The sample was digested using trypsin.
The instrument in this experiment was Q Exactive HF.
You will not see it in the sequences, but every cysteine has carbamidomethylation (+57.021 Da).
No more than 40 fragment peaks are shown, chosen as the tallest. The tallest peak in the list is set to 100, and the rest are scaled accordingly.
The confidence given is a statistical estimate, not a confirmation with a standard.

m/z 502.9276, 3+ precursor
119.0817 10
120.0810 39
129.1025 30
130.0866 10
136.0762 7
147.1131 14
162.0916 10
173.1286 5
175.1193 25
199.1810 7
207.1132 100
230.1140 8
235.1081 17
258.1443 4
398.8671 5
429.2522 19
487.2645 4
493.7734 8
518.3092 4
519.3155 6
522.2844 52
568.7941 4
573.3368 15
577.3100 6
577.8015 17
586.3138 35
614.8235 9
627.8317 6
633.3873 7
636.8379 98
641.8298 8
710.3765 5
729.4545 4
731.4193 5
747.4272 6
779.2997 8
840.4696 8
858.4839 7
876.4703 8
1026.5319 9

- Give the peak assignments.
  207.11: a2
636.84: y12++
522.28: y10++
120.08: imm F
586.31: y11++
175.12: y1
429.25: y8++
577.80: y11-NH3++
235.11: b2
573.34: y5
1026.53: y10-NH3
493.77: y9++
840.47: y8-NH3
230.11: internal TQ
627.83: y12-H2O++
577.31: y11-H2O++
710.38: y13++

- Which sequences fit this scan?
  SFTQGEGARPLSTR (prob. 99%)

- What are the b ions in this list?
  b2.

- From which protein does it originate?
  Matrilin-2 (MATN2, O00339), residues 745 to 758.